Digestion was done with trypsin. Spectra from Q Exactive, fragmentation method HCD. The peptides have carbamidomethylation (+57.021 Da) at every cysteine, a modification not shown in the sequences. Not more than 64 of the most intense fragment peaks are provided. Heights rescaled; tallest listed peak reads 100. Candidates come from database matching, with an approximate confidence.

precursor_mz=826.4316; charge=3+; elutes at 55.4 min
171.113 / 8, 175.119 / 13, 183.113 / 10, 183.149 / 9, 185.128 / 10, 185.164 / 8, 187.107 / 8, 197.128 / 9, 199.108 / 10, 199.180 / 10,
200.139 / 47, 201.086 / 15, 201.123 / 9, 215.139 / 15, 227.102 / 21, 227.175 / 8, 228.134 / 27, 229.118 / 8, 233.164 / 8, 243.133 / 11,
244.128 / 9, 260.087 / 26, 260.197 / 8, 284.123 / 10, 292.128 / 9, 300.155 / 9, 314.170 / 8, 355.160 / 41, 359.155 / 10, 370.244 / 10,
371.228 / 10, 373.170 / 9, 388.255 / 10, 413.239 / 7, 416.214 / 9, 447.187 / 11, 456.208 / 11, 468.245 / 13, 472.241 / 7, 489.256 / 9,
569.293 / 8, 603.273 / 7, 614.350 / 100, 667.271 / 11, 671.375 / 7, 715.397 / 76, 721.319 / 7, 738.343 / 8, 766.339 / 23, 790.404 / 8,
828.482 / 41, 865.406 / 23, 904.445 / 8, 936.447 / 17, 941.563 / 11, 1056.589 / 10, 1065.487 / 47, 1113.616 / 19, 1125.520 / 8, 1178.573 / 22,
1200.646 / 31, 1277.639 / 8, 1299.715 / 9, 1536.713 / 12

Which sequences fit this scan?
1) YGPEGYVVAEIVSGDLLTPEQIK, 0.99

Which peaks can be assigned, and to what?
- 171.113: int VA
- 187.107: int VS
- 197.128: int LT-H2O
- 199.108: int TP
- 199.180: int LL-CO
- 201.086: int AE
- 201.123: int DL-CO
- 215.139: int LT
- 227.102: int PE
- 227.175: int LL
- 229.118: int DL
- 243.133: int EI
- 244.128: int VSG
- 260.087: int SGD
- 260.197: y2+
- 284.123: int GPE
- 300.155: int VAE
- 314.170: int AEI
- 355.160: int PEQ
- 359.155: int VSGD
- 370.244: y3-H2O+
- 371.228: y3-NH3+
- 373.170: int SGDL
- 388.255: y3+
- 413.239: int VAEI
- 447.187: b4+
- 456.208: int TPEQ
- 468.245: int PEQI
- 614.350: y5+
- 667.271: b6+
- 715.397: y6+
- 738.343: a7+
- 766.339: b7+
- 828.482: y7+
- 865.406: b8+
- 936.447: b9+
- 941.563: y8+
- 1056.589: y9+
- 1065.487: b10+
- 1113.616: y10+
- 1178.573: b11+
- 1200.646: y11+
- 1277.639: b12+
- 1299.715: y12+
- 1536.713: b15+

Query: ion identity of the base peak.
The annotation at m/z 614.350 is y5+, which stands for the last 5 residues (PEQIK), charge 1+.

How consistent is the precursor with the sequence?
Error in ppm: -0.3 (calculated m/z 826.4319).

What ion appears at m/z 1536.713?
mz=1536.713; ion=b15+; description=the first 15 residues (YGPEGYVVAEIVSGD), charge 1+

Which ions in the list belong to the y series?
y2, y3, y5, y6, y7, y8, y9, y10, y11 and y12.